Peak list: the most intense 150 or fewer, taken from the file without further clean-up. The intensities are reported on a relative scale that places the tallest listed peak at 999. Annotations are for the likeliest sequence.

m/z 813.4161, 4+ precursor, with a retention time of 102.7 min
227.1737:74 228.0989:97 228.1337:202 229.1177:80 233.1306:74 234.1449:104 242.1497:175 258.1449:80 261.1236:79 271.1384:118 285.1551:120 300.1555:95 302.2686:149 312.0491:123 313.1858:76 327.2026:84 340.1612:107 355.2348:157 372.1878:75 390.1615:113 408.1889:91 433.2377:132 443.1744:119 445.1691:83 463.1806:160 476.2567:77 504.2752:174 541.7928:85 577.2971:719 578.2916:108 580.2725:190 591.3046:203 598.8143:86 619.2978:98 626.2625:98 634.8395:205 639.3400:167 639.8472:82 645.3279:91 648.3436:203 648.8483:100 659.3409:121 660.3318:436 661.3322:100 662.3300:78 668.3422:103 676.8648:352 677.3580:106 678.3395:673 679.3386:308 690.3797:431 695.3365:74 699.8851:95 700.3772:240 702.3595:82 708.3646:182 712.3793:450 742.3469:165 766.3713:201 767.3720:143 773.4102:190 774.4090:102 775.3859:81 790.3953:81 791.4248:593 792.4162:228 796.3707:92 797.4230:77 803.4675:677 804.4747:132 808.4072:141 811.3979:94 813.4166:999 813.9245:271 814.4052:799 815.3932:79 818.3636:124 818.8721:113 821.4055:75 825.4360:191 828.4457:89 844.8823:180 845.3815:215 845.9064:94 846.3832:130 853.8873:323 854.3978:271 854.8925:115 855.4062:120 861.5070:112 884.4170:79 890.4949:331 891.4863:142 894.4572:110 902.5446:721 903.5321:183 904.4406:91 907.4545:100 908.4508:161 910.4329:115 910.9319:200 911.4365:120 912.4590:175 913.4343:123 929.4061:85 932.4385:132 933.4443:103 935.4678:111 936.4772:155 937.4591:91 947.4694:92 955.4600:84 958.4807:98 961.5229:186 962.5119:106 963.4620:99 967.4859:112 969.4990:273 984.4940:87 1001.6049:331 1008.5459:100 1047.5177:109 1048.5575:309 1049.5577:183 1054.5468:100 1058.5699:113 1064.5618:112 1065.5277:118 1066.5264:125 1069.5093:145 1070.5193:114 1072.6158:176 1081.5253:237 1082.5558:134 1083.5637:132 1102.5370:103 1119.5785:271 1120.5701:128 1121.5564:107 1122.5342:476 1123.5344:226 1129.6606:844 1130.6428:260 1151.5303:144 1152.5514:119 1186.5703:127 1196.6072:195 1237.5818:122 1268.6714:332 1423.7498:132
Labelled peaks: 234.1449 y2+, 258.1449 internal SAV, 271.1384 internal AQA, 285.1551 internal VNA, 313.1858 internal IAQ, 390.1615 b4+, 433.2377 y5+, 504.2752 y6+, 591.3046 y7+, 660.3318 y8-H2O+, 661.3322 y8-H2O+ M+1, 662.3300 y8-H2O+ M+2, 678.3395 y8+, 679.3386 y8+ M+1, 773.4102 y9-H2O+, 774.4090 y9-H2O+ M+1, 791.4248 y9+, 813.4166 precursor++++, 818.3636 b15++, 818.8721 b15++ M+1, 844.8823 b16-H2O++, 845.3815 b16-NH3++, 853.8873 b16++, 890.4949 y10+, 910.4329 b17++, 910.9319 b17++ M+1, 911.4365 b17++ M+2, 958.4807 b18-NH3++, 961.5229 y11+, 1048.5575 y12+, 1049.5577 y12+ M+1, 1066.5264 b20++, 1119.5785 y13+
Suggested sequence: SSNTMLFSDRPADVNALIAQASAVLSSAGAASK
Probability correct: 90%
Could also be: none
Mods: none
Formula: C137H228N40O49S
Backbone bonds with an ion: 14 of 32
Protein's organism: Ectocarpus siliculosus
Residues the ladder does not order: S1-T4, M5-N15, I18-Q20, G29-A31, S32-K33

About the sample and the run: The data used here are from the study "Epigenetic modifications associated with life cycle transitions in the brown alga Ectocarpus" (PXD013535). Material from Ectocarpus siliculosus was analysed. Sample details: strain: Ec32; material: histones from isolated nuclei; extract: acid-extracted histones, SDS-PAGE gel band, protease digest. Proteolytic enzyme: trypsin. MS2 spectra: HCD, acquired on Q Exactive HF-X.